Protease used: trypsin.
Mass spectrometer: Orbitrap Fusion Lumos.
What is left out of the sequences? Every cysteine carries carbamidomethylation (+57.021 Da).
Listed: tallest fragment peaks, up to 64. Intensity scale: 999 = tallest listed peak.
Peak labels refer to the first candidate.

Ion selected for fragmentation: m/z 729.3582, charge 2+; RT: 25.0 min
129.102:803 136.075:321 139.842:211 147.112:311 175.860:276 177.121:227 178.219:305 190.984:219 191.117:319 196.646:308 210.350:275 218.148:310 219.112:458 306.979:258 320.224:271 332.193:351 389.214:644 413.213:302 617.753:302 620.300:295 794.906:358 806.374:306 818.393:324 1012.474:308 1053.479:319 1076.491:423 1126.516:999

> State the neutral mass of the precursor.
First m/z − 1.00728, then × 2: 1456.702 Da.

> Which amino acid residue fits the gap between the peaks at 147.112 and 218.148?
With a residue mass of 71.037, alanine (A) matches the gap of 71.036.

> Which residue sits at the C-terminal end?
The residue is lysine (K).

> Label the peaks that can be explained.
147.112 y1 +K; 218.148 y2 +A; 389.214 y4 +GN; 818.393 y8; 1012.474 y10 +GH; 620.300 y12 2+ +IN; 219.112 b2 +FA; 332.193 b3 +I; 1126.516 b11; 129.102 y1-H2O; 191.117 a2

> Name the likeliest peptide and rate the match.
1. FAINGHTDNVGNAK (confidence 99%)

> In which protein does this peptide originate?
OmpA/MotB domain protein (Fjoh_2321, A5FHI0), residues 653 to 666.